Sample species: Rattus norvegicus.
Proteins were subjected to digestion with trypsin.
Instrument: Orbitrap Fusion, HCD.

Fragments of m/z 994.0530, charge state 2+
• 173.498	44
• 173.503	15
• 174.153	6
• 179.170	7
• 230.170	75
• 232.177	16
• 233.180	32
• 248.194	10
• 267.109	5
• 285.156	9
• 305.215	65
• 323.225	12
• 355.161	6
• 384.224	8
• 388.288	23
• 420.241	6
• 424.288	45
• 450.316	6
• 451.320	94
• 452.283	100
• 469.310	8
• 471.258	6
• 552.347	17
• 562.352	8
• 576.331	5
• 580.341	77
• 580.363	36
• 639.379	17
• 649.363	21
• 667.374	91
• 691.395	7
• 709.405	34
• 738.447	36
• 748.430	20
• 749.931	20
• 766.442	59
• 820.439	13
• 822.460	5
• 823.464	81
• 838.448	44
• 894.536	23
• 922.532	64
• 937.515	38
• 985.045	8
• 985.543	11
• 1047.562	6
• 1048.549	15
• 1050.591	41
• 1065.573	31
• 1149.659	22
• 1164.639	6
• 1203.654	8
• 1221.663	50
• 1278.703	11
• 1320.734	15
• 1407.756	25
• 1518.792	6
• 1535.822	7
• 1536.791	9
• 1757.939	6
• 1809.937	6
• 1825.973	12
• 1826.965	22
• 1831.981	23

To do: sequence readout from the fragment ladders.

A neutral mass of 1986.091 Da follows from the precursor at m/z 994.0530 with charge 2+.

Series: y; read from: C-terminus; start: water plus a proton (19.018):
y1 451.320: +432.302 = K(+304.21)
y2 580.363: +129.043 = E
y3 709.405: +129.042 = E
y4 838.448: +129.043 = E
y5 937.515: +99.067 = V
y6 1065.573: +128.058 = Q
y7 1164.639: +99.066 = V
y8 1221.663: +57.024 = G
y9 1320.734: +99.071 = V
y11 1535.822: +215.088 = maybe N + T, or Q + S; order not shown
Delta mass, final y ion to intact peptide (MH+): 451.28 = F with the terminal +304.21

b series from the N-terminal end, starting value H+ (1.007):
b1 452.283: +451.276 = F with the terminal +304.21
b2 580.341: +128.058 = Q
b3 667.374: +87.033 = S
b4 766.442: +99.068 = V
b5 823.464: +57.022 = G
b6 922.532: +99.068 = V
b7 1050.591: +128.059 = Q
b8 1149.659: +99.068 = V
b9 1278.703: +129.044 = E
b10 1407.756: +129.053 = E
b11 1536.791: +129.035 = E
Delta (MH+ - H2O - last b): 432.30 = K(+304.21)

This spectrum was matched to [+304.2071]-FQSVGVQVEEEK[+304.2071], which has a computed mass of 1986.092 Da.

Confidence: 0.99
Fragment matches:
| m/z | ion |
|---|---|
| 452.283 | b_1 |
| 451.320 | y_1 |
| 667.374 | b_3 |
| 823.464 | b_5 |
| 580.341 | b_2 |
| 305.215 | cleaved tag |
| 922.532 | b_6 |
| 766.442 | b_4 |
| 1221.663 | y_8 |
| 424.288 | a_1 |
| 838.448 | y_4 |
| 1050.591 | b_7 |
| 937.515 | y_5 |
| 580.363 | y_2 |
| 738.447 | a_4 |
| 709.405 | y_3 |
| 1065.573 | y_6 |
| 1407.756 | b_10 |
| 894.536 | a_6 |
| 1149.659 | b_8 |
| 649.363 | b_3-H2O |
| 748.430 | b_4-H2O |
| 552.347 | a_2 |
| 639.379 | a_3 |
| 1320.734 | y_9 |
| 1048.549 | y_6-NH3 |
| 820.439 | y_4-H2O |
| 1278.703 | b_9 |
| 985.543 | p-NH3^2 |
| 285.156 | internal-GVQ |
| 1536.791 | b_11 |
| 1203.654 | y_8-H2O |
| 384.224 | internal-VGVQ |
| 985.045 | p-H2O^2 |
| 562.352 | y_2-H2O |
| 691.395 | y_3-H2O |
| 1535.822 | y_11 |
| 1047.562 | y_6-H2O |
| 1164.639 | y_7 |